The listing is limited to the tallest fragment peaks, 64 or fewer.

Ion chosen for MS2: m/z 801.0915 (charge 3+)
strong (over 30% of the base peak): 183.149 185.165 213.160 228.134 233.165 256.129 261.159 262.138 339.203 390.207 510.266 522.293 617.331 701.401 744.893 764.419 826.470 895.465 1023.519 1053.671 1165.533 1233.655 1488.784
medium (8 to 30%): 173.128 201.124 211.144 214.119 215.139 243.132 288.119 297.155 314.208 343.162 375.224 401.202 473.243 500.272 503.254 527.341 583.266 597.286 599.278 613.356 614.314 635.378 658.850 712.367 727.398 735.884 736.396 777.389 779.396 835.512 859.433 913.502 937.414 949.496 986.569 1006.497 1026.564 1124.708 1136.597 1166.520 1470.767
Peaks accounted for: internal-VT-CO 173.128 | internal-PL-CO 183.149 | a2 185.165 | internal-VT 201.124 | internal-PL 211.144 | b2 213.160 | internal-NV 214.119 | internal-EL-CO 215.139 | internal-LN 228.134 | internal-IF-CO 233.165 | internal-EL 243.132 | internal-PGT 256.129 | internal-IF 261.159 | y2 262.138 | internal-TGE 288.119 | b3 314.208 | internal-PLQ 339.203 | internal-SPGT 343.162 | y3 375.224 | internal-TGEL 401.202 | b5 500.272 | y8-H2O++ 503.254 | y4 522.293 | b6 613.356 | y10++ 617.331 | y5 635.378 | y11-H2O++ 658.850 | internal-PLQMEI 712.367 | b7 727.398 | y13-H2O++ 735.884 | y13++ 744.893 | y6 764.419 | b8 826.470 | y7 895.465 | b9 913.502 | y8-NH3 1006.497 | y8 1023.519 | y9 1136.597 | y10 1233.655 | y13-H2O 1470.767 | y13 1488.784
Possible peptides:
1) LVTGELNVSPGTPLQMEIFLDK (almost certain)
Modifications: none; Monoisotopic mass: 2400.2610 Da; Explained intensity: 71%; Bonds covered: 16 of 21; Species: Psylliodes chrysocephalus; Measured neutral mass: 2400.253 Da
Probably co-isolated: HVPENSIC[+57.0215]VEIAPTGLLQAILK [z=3] - b7 777.389 | b8 937.414 | y10 1053.671 | y11 1124.708 | b10 1165.533

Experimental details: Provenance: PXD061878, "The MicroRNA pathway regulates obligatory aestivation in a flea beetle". Source species: Psylliodes chrysocephalus. The study asks whether the microRNA pathway regulates obligatory summer dormancy (aestivation) in the cabbage stem flea beetle. Female adults fed dsRNA against Dicer-1 and Drosha, or control dsRNA against GFP, were sampled before aestivation (5 days) and during aestivation (15 days), with controls also at 30 days. Whole-body proteomes were compared by label-free quantification. Recorded for this sample: material: whole body, adult females (pool of 4). Digestion protease: trypsin. Instrument used: Q Exactive. Fragmentation used: HCD.